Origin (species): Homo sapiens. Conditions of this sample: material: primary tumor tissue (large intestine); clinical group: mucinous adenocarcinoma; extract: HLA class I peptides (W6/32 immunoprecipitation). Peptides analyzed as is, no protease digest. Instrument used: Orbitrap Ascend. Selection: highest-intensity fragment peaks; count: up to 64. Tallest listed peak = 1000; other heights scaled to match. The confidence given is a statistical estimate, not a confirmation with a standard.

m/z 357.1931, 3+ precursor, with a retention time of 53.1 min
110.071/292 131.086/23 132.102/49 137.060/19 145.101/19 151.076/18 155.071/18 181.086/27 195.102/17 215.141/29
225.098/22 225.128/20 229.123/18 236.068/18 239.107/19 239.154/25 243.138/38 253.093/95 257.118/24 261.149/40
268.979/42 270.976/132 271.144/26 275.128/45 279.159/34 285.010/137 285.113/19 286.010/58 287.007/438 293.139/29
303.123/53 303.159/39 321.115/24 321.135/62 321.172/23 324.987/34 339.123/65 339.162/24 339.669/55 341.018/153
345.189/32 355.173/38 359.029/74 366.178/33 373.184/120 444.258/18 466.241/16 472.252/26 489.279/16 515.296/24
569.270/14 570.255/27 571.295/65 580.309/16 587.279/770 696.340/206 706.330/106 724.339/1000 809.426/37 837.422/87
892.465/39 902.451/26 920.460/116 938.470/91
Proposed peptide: RESVDHLTI (confidence 99%)
Bond coverage: 6 of 8
Neutral mass: 1068.557 Da
Residues whose order the peaks leave open: R1-S3
Marked peaks:
Imm-H	110.07
y1	132.10
y2-H2O	215.14
DH-CO internal	225.10
DH internal	253.09
a3	345.19
b3-H2O	355.17
DHL internal	366.18
b3	373.18
a4	444.26
b4	472.25
b5-H2O	569.27
b5-NH3	570.26
y5-H2O	580.31
b5	587.28
a6	696.34
b6-H2O	706.33
b6	724.34
a7	809.43
b7	837.42
b8-H2O	920.46
b8	938.47